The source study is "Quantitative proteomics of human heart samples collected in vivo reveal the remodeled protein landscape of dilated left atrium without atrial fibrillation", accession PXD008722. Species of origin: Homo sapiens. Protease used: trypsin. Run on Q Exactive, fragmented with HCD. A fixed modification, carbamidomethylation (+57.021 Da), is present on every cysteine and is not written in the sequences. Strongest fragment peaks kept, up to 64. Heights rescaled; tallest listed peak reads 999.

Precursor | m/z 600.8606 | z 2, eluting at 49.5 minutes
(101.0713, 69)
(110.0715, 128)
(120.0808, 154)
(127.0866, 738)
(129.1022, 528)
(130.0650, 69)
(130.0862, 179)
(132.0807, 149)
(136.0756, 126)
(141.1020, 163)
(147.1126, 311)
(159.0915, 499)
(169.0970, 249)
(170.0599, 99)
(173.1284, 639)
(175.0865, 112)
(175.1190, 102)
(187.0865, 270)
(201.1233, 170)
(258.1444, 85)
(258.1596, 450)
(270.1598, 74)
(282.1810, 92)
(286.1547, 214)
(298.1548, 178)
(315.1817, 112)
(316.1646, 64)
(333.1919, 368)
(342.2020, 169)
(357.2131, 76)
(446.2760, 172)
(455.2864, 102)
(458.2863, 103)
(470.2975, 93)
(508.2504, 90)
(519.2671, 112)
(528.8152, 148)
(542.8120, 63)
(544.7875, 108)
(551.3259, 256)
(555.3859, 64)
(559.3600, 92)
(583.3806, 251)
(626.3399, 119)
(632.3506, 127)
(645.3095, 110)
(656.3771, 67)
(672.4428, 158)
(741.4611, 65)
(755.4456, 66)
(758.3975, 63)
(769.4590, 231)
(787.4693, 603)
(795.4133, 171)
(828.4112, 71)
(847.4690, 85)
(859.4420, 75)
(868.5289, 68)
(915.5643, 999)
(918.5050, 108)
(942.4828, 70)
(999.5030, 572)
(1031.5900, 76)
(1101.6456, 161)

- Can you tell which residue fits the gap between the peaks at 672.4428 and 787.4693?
  They sit 115.0265 apart, and that matches aspartate (D) (residue mass 115.0269).

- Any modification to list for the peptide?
  Negative.

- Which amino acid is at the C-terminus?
  It is lysine (K).

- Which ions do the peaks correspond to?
  y(1)-H2O = 129.1022, y(1)-NH3 = 130.0862, y(1) = 147.1126, immonium W = 159.0915, a(2) = 258.1596, b(2) = 286.1547, y(2)-H2O = 315.1817, y(2)-NH3 = 316.1646, y(2) = 333.1919, int DLL = 342.2020, int KDL = 357.2131, y(3) = 446.2760, int DLLL = 455.2864, y(7) 2+ = 458.2863, int KDLL = 470.2975, y(8)-NH3 2+ = 542.8120, y(8) 2+ = 551.3259, y(4) = 559.3600, y(5) = 672.4428, b(6) = 755.4456, y(6)-H2O = 769.4590, y(6) = 787.4693, b(7) = 868.5289, y(7) = 915.5643, y(8) = 1101.6456

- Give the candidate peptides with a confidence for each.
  {"VWKDLLLWK": "confident, 99%"}